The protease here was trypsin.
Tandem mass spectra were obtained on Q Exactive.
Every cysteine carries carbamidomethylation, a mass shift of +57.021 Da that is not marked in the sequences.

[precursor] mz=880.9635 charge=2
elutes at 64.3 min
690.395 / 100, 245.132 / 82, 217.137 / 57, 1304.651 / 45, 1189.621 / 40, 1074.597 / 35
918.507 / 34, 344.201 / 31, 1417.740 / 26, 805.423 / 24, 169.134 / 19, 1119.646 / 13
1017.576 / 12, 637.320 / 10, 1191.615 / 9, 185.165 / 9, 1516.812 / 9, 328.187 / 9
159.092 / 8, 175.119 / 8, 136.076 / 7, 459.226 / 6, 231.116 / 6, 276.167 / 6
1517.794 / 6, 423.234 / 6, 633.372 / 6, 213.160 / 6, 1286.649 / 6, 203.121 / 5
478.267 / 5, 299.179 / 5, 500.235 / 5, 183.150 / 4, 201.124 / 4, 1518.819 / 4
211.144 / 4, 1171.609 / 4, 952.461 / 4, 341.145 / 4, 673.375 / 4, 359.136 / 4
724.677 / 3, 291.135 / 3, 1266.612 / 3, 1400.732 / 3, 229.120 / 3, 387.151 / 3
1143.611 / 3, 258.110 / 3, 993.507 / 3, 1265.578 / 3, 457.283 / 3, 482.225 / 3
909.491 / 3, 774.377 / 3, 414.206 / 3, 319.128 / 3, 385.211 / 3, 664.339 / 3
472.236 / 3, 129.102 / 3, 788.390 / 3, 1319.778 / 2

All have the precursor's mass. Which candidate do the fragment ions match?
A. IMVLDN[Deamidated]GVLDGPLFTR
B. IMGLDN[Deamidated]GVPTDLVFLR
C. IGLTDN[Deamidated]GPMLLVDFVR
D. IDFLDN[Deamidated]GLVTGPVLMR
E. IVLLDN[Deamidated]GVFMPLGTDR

A, namely IMVLDN[Deamidated]GVLDGPLFTR.

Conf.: very strong
Interpreted peaks: 175.119 [y1], 276.167 [y2], 423.234 [y3], 633.372 [y5], 690.395 [y6], 805.423 [y7], 918.507 [y8], 1017.576 [y9], 1074.597 [y10], 1189.621 [y11], 1304.651 [y12], 1417.740 [y13], 1516.812 [y14], 245.132 [b2], 344.201 [b3], 457.283 [b4], 673.375 [y6-NH3], 788.390 [y7-NH3], 1171.609 [y11-H2O], 1286.649 [y12-H2O], 217.137 [a2], 183.150 [int. PL-CO], 185.165 [int. VL-CO], 201.124 [int. LD-CO], 203.121 [int. MV-CO], 211.144 [int. PL], 213.160 [int. VL], 229.120 [int. LD], 231.116 [int. MV], 328.187 [int. VLD], 385.211 [int. N[Deamidated]GVL], 387.151 [int. DN[Deamidated]GV], 459.226 [int. MVLD]